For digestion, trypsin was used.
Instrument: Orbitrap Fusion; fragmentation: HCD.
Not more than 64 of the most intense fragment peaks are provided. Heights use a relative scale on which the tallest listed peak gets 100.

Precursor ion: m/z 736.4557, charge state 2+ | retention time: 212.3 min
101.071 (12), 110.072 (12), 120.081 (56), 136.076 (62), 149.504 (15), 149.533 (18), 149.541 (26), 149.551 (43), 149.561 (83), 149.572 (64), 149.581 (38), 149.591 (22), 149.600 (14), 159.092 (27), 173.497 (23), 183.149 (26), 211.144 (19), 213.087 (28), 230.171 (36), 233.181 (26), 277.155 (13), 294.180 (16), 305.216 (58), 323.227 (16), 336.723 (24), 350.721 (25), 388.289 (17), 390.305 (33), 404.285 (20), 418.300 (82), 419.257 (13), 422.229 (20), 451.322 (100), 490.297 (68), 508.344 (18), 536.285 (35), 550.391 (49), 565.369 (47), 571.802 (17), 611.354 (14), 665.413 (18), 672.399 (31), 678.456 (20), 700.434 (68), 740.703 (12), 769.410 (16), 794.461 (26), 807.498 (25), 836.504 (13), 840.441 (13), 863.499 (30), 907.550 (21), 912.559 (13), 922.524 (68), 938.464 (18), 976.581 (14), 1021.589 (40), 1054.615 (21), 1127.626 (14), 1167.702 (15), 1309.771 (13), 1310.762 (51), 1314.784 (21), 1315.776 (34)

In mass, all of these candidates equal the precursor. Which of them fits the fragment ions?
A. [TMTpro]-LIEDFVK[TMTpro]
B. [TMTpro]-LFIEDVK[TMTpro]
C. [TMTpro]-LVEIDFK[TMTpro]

The answer is [TMTpro]-LFIEDVK[TMTpro], option B. Compare the matched b and y ions: 6 for A, 12 for B and 4 for C.

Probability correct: 0.99
Fragment annotation:
m/z 120.081: imm. F
m/z 305.216: intact tag
m/z 390.305: a1
m/z 418.300: b1
m/z 451.322: y1
m/z 550.391: y2
m/z 565.369: b2
m/z 665.413: y3
m/z 678.456: b3
m/z 794.461: y4
m/z 807.498: b4
m/z 907.550: y5
m/z 922.524: b5
m/z 1021.589: b6
m/z 1054.615: y6